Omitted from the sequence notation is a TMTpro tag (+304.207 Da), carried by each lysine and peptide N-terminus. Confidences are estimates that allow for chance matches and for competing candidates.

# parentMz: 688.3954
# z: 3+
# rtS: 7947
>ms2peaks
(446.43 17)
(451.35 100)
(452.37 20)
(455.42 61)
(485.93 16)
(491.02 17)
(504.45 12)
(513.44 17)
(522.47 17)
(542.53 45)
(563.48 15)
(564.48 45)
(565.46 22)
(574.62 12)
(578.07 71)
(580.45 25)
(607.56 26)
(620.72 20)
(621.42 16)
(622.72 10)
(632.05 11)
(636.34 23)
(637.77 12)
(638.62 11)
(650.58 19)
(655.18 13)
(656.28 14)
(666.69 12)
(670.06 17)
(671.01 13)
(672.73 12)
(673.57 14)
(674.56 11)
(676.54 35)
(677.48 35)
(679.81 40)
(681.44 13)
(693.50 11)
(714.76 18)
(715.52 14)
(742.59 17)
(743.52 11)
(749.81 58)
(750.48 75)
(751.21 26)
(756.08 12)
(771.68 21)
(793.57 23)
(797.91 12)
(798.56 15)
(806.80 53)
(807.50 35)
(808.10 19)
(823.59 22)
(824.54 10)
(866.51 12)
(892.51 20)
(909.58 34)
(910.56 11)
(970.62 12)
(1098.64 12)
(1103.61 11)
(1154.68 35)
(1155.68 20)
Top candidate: FLLEYIAPMTEK
Confidence in the match: 0.99
Chemical formula: C85[13C]14H157N15[15N]4O25S; Calculated mass: 2062.1670 Da; Mass error: -1.3 ppm; Share of listed intensity explained: 40%; Bond coverage: 9 of 11; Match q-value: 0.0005; Taxon: Homo sapiens
Annotated peaks:
y(1)+ +K: 451.35
y(2)+ +E: 580.45
y(3)+ +T: 681.44
y(5)+ +PM: 909.58
y(5)++: 455.42
y(6)++ +A: 491.02
y(9)++ +EYI: 693.50
y(10)++ +L: 749.81
y(11)++ +L: 806.80
b(5)+: 970.62
b(6)++ +I: 542.53
b(7)+ +A: 1154.68
b(7)++: 578.07
b(10)++ +PMT: 742.59
y(5)-NH3+: 892.51
y(5)+ iso1: 910.56
b(7)+ iso1: 1155.68

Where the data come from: The sample originates from Homo sapiens. Sample conditions: strain: HEK293T; material: cultured cells; extract: AHA-labelled newly synthesized proteins, streptavidin enrichment. The protease here was trypsin. Instrument and fragmentation method: Orbitrap Fusion Lumos, CID. MS2 resolution: low (0.5 m/z tolerance).